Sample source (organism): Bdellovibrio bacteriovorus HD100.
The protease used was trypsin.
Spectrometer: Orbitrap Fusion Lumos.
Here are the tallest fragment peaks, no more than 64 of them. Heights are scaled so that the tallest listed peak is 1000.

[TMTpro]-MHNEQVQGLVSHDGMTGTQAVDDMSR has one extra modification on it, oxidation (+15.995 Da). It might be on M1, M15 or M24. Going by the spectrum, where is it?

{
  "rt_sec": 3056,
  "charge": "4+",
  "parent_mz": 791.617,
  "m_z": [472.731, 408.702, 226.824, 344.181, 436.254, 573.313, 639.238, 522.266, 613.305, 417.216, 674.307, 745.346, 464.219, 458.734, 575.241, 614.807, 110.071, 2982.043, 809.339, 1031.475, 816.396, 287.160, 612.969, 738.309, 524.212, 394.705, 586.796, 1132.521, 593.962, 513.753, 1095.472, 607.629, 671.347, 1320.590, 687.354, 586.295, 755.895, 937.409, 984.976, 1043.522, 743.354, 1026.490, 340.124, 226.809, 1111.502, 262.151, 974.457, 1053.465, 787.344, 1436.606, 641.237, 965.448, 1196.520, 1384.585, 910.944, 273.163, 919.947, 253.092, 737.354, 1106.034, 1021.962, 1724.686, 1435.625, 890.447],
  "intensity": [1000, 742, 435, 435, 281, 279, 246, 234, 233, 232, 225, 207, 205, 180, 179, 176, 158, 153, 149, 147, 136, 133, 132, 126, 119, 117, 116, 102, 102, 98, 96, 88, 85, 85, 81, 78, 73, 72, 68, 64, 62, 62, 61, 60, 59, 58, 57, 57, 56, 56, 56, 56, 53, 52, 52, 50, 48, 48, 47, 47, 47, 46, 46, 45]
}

M24 bears the modification, and the peptide is [TMTpro]-MHNEQVQGLVSHDGMTGTQAVDDM[Oxidation]SR. ion(s): y5 at 639.238, y6 at 738.309 and y7 at 809.339 | fits: M24 | does not fit: M15. The signal assigned to b3²⁺ at 344.181, b4²⁺ at 408.702 and b5²⁺ at 472.731 is compatible with M24 and not with M1.

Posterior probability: 99%
Peaks accounted for: 110.071 [imm(H)], 253.092 [internal HD], 262.151 [y2], 287.160 [b2²⁺], 340.124 [internal SHD], 344.181 [b3²⁺], 408.702 [b4²⁺], 436.254 [b1], 464.219 [b5-NH3²⁺], 472.731 [b5²⁺], 513.753 [b6-NH3²⁺], 522.266 [b6²⁺], 524.212 [y4], 573.313 [b2], 575.241 [y16³⁺], 586.295 [b7²⁺], 593.962 [b13³⁺], 612.969 [b14³⁺], 613.305 [b14³⁺ 13C], 614.807 [b8²⁺], 639.238 [y5], 671.347 [b9²⁺], 674.307 [y6-CH4SO], 687.354 [b3], 738.309 [y6], 745.346 [y7-CH4SO], 809.339 [y7], 816.396 [b4], 890.447 [b13²⁺], 937.409 [y8], 974.457 [y9-CH4SO], 1026.490 [b6-NH3], 1031.475 [y10-CH4SO], 1043.522 [b6], 1095.472 [y10], 1132.521 [y11-CH4SO], 1196.520 [y11], 1320.590 [y13-CH4SO], 1384.585 [y13]